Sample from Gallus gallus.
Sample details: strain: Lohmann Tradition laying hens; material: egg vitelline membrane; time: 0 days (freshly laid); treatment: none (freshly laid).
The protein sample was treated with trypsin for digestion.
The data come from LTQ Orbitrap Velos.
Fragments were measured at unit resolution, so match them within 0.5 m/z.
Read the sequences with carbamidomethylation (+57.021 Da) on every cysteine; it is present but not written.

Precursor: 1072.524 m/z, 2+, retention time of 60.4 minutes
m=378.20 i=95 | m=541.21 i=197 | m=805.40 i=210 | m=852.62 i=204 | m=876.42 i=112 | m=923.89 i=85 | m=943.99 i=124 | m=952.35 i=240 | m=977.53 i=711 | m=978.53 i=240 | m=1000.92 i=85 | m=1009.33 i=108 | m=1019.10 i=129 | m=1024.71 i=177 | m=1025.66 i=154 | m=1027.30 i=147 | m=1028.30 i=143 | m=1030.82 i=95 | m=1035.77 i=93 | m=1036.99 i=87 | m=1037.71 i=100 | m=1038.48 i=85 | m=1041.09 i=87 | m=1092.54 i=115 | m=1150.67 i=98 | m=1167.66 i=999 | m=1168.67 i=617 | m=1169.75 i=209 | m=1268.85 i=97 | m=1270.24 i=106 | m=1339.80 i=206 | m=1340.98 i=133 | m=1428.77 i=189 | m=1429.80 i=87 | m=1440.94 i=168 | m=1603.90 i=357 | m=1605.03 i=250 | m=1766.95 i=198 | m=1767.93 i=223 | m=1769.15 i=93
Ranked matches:
  LQLNNLRAEDTATYYCAK - near certain
Formula: C92H146N26O31S | Cleavages seen: 9 of 17 | Observed mass: 2143.033 Da | Order not fixed by the main ion series: L1-Q2, L3-R7, A8-E9, C16-K18
Assignments:
m/z 378.20: y3+
m/z 541.21: y4+
m/z 805.40: y6+
m/z 876.42: y7+
m/z 977.53: y8+
m/z 1092.54: y9+
m/z 952.35: y16++
m/z 852.62: b7+
m/z 1167.66: b10+
m/z 1268.85: b11+
m/z 1339.80: b12+
m/z 1440.94: b13+
m/z 1603.90: b14+
m/z 1766.95: b15+
m/z 1150.67: b10-NH3+
m/z 1024.71: a9+
m/z 978.53: y8+ iso1
m/z 1168.67: b10+ iso1
m/z 1340.98: b12+ iso1
m/z 1605.03: b14+ iso1
m/z 1767.93: b15+ iso1